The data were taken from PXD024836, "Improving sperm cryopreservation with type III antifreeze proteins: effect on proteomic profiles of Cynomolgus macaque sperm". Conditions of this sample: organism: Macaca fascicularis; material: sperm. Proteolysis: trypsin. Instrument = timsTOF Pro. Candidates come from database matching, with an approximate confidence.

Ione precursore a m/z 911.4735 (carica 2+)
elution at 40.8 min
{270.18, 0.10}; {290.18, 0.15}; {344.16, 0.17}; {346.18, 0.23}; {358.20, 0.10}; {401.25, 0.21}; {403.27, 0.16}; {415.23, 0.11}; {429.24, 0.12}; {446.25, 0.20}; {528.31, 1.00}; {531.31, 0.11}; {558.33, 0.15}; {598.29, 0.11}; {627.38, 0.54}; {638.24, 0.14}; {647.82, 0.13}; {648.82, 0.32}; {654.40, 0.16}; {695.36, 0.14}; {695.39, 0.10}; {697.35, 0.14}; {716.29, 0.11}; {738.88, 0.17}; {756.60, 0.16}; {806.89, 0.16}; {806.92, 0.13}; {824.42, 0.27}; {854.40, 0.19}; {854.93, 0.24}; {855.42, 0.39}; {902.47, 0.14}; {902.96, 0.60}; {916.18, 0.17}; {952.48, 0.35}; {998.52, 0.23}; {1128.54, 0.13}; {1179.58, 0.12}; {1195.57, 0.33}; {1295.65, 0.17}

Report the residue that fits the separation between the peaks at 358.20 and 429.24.
Peak-to-peak difference 71.04; matches alanine (A), residue mass 71.04.

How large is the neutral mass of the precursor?
1820.932 Da, calculated as (m/z − 1.00728) × 2.

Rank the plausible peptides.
{"IPFAVVGADQEHLVNGR": 0.99}

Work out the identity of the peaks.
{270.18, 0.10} [int. AVV]; {290.18, 0.15} [?]; {344.16, 0.17} [?]; {346.18, 0.23} [y3+]; {358.20, 0.10} [b3+]; {401.25, 0.21} [a4+]; {403.27, 0.16} [?]; {415.23, 0.11} [int. PFAV]; {429.24, 0.12} [b4+]; {446.25, 0.20} [?]; {528.31, 1.00} [b5+]; {531.31, 0.11} [?]; {558.33, 0.15} [y5+]; {598.29, 0.11} [y11++]; {627.38, 0.54} [b6+]; {638.24, 0.14} [?]; {647.82, 0.13} [y12++]; {648.82, 0.32} [?]; {654.40, 0.16} [?]; {695.36, 0.14} [?]; {695.39, 0.10} [y6+]; {697.35, 0.14} [y13++]; {716.29, 0.11} [?]; {738.88, 0.17} [b14++]; {756.60, 0.16} [?]; {806.89, 0.16} [?]; {806.92, 0.13} [?]; {824.42, 0.27} [y7+]; {854.40, 0.19} [?]; {854.93, 0.24} [y16++]; {855.42, 0.39} [?]; {902.47, 0.14} [precursor-H2O++]; {902.96, 0.60} [precursor-NH3++]; {916.18, 0.17} [?]; {952.48, 0.35} [y8+]; {998.52, 0.23} [b10+]; {1128.54, 0.13} [?]; {1179.58, 0.12} [?]; {1195.57, 0.33} [y11+]; {1295.65, 0.17} [?]